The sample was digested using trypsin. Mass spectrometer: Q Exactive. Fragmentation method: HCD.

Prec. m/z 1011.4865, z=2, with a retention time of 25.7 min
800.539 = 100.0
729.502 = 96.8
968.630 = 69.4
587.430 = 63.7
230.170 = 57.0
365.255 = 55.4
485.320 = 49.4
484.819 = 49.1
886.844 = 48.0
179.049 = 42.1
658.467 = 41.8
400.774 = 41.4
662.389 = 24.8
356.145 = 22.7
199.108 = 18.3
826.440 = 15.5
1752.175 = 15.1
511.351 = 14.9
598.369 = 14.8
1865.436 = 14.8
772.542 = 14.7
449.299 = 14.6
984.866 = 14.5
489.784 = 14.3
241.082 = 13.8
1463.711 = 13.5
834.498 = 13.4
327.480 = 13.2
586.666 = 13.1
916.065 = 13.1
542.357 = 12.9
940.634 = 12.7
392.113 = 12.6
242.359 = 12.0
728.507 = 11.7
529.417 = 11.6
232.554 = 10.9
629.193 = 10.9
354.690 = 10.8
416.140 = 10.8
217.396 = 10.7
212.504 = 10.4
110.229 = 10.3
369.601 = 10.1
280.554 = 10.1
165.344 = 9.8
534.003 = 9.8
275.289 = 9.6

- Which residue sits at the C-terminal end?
  Cysteine, symbol C.

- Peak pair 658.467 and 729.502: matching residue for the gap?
  gap=71.035; residue=alanine (A); residue mass=71.037

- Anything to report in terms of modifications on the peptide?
  Modified: yes (a TMT 6/10/11-plex tag on the N-terminus, a TMT 6/10/11-plex tag on K1, oxidation on M11 and carbamidomethylation on C14).

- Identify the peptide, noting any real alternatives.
  (tmt)-K(tmt)AAAPAPEEEM(ox)DEC(cam)
Probability correct: 99%
Alternative assignments: none

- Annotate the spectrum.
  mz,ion
179.049,y1
230.170,whole tag
356.145,int(PEE)
392.113,int(EM(ox)D)
587.430,b1
658.467,b2
662.389,b9++
729.502,b3
772.542,a4
800.539,b4
940.634,a6
968.630,b6